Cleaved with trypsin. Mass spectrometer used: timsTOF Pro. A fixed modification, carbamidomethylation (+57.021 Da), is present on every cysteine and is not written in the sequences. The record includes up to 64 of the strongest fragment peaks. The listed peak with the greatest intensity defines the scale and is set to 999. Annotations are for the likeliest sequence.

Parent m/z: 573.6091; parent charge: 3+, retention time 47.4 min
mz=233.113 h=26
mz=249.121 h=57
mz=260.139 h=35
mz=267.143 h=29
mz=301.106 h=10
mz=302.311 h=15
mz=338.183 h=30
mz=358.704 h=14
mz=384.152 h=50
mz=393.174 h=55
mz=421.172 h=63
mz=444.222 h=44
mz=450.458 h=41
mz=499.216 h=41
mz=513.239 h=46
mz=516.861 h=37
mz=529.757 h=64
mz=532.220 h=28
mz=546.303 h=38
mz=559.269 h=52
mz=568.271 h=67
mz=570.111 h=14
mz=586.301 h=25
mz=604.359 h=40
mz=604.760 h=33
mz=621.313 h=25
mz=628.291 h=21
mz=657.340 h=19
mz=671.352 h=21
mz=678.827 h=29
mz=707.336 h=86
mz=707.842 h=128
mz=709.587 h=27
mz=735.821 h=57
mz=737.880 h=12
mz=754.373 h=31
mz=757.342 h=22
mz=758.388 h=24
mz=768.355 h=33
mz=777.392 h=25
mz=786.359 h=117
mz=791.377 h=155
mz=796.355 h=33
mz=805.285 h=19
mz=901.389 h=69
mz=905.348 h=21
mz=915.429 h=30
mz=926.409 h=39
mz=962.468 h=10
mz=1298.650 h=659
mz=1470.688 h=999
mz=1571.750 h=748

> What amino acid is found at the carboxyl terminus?
R = arginine.

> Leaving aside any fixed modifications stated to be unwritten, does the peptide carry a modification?
None to report.

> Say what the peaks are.
338.183: y2
657.340: y5
901.389: y7
621.313: y10++
1298.650: y11
707.336: y12++
1470.688: y13
1571.750: y14
249.121: b2
421.172: b4
768.355: y6-H2O
915.429: b9-H2O
393.174: a4
384.152: GYY internal
707.842: y12++ iso1

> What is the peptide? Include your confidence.
FTGDGALRDEVGYYR [99%]

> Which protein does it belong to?
Acetate--CoA ligase (SAMN05444388_110127, A0A1M5SU46), residues 484 to 498; the same sequence is also encoded elsewhere (other genes: 1).